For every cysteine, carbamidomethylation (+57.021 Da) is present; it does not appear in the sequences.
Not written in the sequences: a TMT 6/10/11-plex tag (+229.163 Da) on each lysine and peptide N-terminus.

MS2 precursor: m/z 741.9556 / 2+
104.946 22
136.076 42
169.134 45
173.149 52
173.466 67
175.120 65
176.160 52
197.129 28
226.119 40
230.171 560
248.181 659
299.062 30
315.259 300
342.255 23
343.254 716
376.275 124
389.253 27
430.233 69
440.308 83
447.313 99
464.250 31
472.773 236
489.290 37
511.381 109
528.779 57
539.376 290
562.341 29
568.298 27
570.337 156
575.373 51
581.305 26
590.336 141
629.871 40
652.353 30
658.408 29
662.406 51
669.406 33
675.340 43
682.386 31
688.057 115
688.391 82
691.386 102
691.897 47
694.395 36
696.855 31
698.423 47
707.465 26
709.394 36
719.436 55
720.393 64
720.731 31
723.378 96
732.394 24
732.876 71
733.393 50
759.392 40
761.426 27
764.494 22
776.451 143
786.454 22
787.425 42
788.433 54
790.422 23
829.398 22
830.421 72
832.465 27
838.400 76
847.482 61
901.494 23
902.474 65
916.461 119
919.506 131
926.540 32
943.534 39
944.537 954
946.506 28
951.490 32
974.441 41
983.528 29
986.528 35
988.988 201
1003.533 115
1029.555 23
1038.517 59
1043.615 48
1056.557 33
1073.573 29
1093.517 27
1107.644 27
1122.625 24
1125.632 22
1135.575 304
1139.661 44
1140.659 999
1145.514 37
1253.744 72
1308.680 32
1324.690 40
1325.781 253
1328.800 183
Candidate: LPVPAGGSQAK
Posterior probability: 0.99
Modifications: only the fixed ones | Molecular formula: C61[13C]8H117N15[15N]2O18 | Precursor mass error: -0.3 ppm | Matched intensity: 49% | Bond coverage: 10 of 10 | Protein: Uncharacterized protein (CHLRE_02g102050v5, A0A2K3E2D1) | Location: 814-824 | Neutral mass: 1481.897 Da | Stretches of unproven order: none
Labelled peaks:
int. PV-28	169.134
int. PV	197.129
int. PAG	226.119
cleaved tag	230.171
a1	315.259
b1	343.254
y1	376.275
b2	440.308
y2	447.313
y8(2+)	472.773
a3	511.381
b3	539.376
y3	575.373
y4	662.406
b5	707.465
b6	764.494
y6	776.451
y7	847.482
y8	944.537
y9	1043.615
b10	1107.644
y10	1140.659

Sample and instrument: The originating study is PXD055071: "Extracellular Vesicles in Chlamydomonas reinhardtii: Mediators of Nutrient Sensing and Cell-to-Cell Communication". Organism(s): Chlamydomonas reinhardtii. The sample: material: extracellular vesicles from culture medium. enzyme=trypsin. How were the spectra acquired? On Orbitrap Fusion, using HCD.